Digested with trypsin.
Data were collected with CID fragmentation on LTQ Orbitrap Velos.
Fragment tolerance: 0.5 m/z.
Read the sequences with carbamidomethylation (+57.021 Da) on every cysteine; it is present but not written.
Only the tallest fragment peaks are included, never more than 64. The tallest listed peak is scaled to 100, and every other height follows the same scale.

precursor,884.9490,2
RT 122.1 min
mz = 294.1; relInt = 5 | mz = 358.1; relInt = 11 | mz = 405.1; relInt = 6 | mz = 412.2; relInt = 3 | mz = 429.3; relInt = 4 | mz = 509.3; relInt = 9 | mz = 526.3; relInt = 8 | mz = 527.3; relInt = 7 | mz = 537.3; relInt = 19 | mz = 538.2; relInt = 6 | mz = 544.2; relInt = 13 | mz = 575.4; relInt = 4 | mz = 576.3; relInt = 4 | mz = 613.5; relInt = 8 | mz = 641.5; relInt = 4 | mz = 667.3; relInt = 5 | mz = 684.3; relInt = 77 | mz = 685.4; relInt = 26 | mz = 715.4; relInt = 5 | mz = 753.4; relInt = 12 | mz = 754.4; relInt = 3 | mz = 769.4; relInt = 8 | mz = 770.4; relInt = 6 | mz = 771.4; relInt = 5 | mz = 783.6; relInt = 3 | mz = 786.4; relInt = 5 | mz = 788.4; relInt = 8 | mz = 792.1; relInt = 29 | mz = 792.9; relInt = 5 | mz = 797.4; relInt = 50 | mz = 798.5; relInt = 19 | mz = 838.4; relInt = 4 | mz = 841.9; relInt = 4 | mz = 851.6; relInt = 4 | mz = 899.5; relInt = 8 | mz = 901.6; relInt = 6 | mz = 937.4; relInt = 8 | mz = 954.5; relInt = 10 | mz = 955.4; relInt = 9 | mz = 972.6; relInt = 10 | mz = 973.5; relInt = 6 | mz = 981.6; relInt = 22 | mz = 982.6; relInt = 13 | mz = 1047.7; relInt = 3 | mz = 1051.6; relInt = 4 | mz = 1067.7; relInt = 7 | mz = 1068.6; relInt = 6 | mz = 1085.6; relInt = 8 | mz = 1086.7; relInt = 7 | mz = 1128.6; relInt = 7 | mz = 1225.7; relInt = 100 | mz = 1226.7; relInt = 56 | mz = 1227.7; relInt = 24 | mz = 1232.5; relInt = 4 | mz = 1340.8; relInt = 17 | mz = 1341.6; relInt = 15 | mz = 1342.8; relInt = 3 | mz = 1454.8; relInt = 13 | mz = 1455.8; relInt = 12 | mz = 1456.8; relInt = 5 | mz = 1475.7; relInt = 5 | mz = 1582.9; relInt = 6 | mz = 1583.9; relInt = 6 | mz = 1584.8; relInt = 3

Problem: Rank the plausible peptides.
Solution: SVGANDPFLAIFNEFK
How sure: 99%
Could also be: none in contention

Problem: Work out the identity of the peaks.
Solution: y10 1225.7, y5 684.3, y10 M+1 1226.7, y6 797.4, y14(2+) 792.1, y5 M+1 685.4, y8 981.6, y6 M+1 798.5, y4 537.3, y11 1340.8, y11 M+1 1341.6, b6 544.2, y12 1454.8, y8 M+1 982.6, y12 M+1 1455.8, b10-H2O 954.5, b10 972.6, y10(2+) 613.5, b6-H2O 526.3, b11 1085.6, b8 788.4, y9 1128.6, b11-H2O 1067.7, b11 M+1 1086.7, y14 M+1 1583.9, b9 901.6, y4 M+1 538.2, y14 1582.9, b10 M+1 973.5, y3-H2O 405.1, b14 1475.7, y5-NH3 667.3, y2 294.1, b12 1232.5, b5 429.3, b5-NH3 412.2

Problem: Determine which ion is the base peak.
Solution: You are looking at y10 at m/z 1225.7, which corresponds to the last 10 residues (PFLAIFNEFK), charge 1+.

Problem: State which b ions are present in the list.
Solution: b5, b6, b8, b9, b10, b11, b12 and b14.